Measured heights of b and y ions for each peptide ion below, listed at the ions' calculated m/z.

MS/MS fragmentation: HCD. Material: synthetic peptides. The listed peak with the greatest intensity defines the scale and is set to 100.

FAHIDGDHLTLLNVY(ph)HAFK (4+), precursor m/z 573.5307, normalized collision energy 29
147.11 30 y1;
356.17 44 b3;
447.20 36 b8++;
502.28 47 y4;
554.26 55 b10++;
610.81 54 b11++;
643.32 56 y10++;
645.98 30 y16+++;
666.65 40 b17+++;
691.67 46 y17+++;
699.86 53 y11++;
724.37 41 b13++;
745.31 100 y5;
756.33 35 b7;
844.38 35 y6;
958.42 47 y7

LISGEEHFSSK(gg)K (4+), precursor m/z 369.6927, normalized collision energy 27
147.11 12 y1;
227.18 14 b2;
355.70 1 y5++;
369.18 6 y8+++;
389.25 5 y2;
417.20 8 y10+++;
424.22 25 y6++;
476.28 9 y3;
488.75 16 y7++;
544.26 26 b10++;
553.27 56 y8++;
563.31 34 y4;
581.78 100 y9++;
625.29 70 y10++;
710.38 34 y5;
847.44 9 y6;
976.48 3 y7

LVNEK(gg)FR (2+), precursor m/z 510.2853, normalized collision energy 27
175.12 4 y1;
213.16 26 b2;
322.19 8 y2;
327.20 4 b3;
347.19 1 y4++;
404.21 15 y5++;
453.74 11 y6++;
456.25 1 b4;
564.33 12 y3;
693.37 13 y4;
698.38 2 b5;
807.41 100 y5;
845.45 1 b6;
906.48 9 y6

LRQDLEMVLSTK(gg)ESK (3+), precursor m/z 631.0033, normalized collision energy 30
147.11 8 y1;
234.14 7 y2;
257.14 1 b4++;
313.68 2 b5++;
363.19 5 y3;
378.21 10 b6++;
397.21 8 y6++;
443.73 15 b7++;
453.75 11 y7++;
493.26 10 b8++;
513.28 8 b4;
593.32 5 b10++;
605.33 15 y4;
626.36 12 b5;
706.37 28 y5;
755.40 68 b6;
793.41 100 y6;
886.45 86 b7;
906.49 75 y7;
985.51 61 b8;
1005.56 17 y8;
1098.60 6 b9;
1136.60 4 y9

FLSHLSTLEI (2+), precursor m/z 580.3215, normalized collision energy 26
132.10 72 y1;
261.14 11 y2;
450.25 7 b8++;
514.77 25 b9++;
598.33 19 b5;
685.37 13 b6;
786.41 36 b7;
899.48 69 y8;
1028.54 100 b9

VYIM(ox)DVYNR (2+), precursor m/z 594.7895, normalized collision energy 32
175.12 12 y1;
263.14 93 b2;
289.16 10 y2;
376.22 11 b3;
407.18 10 y6++;
452.23 37 y3;
463.72 35 y7++;
523.26 3 b4;
545.26 9 y8++;
551.29 40 y4;
638.29 4 b5;
666.32 86 y5;
813.36 100 y6;
926.44 68 y7;
1089.50 12 y8